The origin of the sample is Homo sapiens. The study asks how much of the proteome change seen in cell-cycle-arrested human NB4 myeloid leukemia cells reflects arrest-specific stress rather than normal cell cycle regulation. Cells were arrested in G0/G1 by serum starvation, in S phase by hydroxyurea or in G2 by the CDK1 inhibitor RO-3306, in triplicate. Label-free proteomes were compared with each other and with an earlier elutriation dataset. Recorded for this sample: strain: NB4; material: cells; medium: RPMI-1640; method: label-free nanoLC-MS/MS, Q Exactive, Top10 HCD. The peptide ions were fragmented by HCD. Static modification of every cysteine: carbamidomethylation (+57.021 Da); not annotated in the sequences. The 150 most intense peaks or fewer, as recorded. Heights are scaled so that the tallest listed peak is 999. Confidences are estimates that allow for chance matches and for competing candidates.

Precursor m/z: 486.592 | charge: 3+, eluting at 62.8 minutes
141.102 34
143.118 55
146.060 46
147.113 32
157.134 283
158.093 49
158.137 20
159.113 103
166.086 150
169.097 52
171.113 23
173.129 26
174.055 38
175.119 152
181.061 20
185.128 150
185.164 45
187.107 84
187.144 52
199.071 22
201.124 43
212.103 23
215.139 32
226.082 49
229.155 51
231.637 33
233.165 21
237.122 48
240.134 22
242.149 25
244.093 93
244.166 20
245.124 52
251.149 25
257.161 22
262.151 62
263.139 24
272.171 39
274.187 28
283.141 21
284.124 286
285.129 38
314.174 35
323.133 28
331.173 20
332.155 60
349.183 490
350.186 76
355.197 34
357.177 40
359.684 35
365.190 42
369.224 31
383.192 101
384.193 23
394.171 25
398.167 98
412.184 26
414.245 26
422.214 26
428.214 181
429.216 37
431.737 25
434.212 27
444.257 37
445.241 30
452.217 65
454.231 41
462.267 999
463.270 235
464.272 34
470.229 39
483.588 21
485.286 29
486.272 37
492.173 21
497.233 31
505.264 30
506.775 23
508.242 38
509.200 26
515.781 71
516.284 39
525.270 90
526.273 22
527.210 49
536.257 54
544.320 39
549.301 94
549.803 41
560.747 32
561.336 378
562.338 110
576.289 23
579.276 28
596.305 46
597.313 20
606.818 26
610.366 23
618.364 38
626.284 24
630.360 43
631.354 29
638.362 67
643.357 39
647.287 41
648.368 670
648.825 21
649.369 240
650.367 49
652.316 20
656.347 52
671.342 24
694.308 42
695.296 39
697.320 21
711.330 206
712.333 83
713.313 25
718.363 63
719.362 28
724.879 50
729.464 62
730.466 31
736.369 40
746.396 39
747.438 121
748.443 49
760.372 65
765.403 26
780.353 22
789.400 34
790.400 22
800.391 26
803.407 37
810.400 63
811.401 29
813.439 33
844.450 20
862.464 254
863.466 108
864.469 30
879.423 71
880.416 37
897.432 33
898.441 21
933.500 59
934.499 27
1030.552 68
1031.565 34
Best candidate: AIENPADVSVISSR (0.99)
Modifications: none
Formula: C61H104N18O23
Backbone bonds with an ion: 12 of 13
Precursor neutral mass: 1456.754 Da
Peak identities: internal-PA-CO = 141.102, a2 = 157.134, y1-NH3 = 158.093, a2 M+1 = 158.137, internal-VS-CO = 159.113, internal-PA = 169.097, internal-IS-CO = 173.129, y1 = 175.119, b2 = 185.128, internal-VS = 187.107, internal-IS = 201.124, internal-NP = 212.103, internal-EN-H2O = 226.082, y4(2+) = 231.637, internal-EN = 244.093, y2-NH3 = 245.124, y2 = 262.151, internal-NPA = 283.141, internal-PAD = 284.124, internal-PAD M+1 = 285.129, b3 = 314.174, y3-H2O = 331.173, y3-NH3 = 332.155, y3 = 349.183, y3 M+1 = 350.186, internal-IEN = 357.177, internal-PADV = 383.192, internal-PADV M+1 = 384.193, internal-NPAD = 398.167, internal-ENPA = 412.184, b4 = 428.214, b4 M+1 = 429.216, y8(2+) = 431.737, y4-H2O = 444.257, y4-NH3 = 445.241, internal-IENP = 454.231, y4 = 462.267, y4 M+1 = 463.270, y4 M+2 = 464.272, y10-H2O(2+) = 506.775, b5-NH3 = 508.242, y10(2+) = 515.781, y10(2+) M+1 = 516.284, b5 = 525.270, b5 M+1 = 526.273, y5 = 561.336, y5 M+1 = 562.338, b6-NH3 = 579.276, b6 = 596.305, b6 M+1 = 597.313, y6-H2O = 630.360, y6 = 648.368, y6 M+1 = 649.369, y6 M+2 = 650.367, b7-NH3 = 694.308, b7 = 711.330, b7 M+1 = 712.333, y7 = 747.438, y7 M+1 = 748.443, b8 = 810.400, b8 M+1 = 811.401, y8-H2O = 844.450, y8 = 862.464, y8 M+1 = 863.466, y8 M+2 = 864.469, b9-H2O = 879.423, b9 = 897.432, b9 M+1 = 898.441, y9 = 933.500, y9 M+1 = 934.499, y10 = 1030.552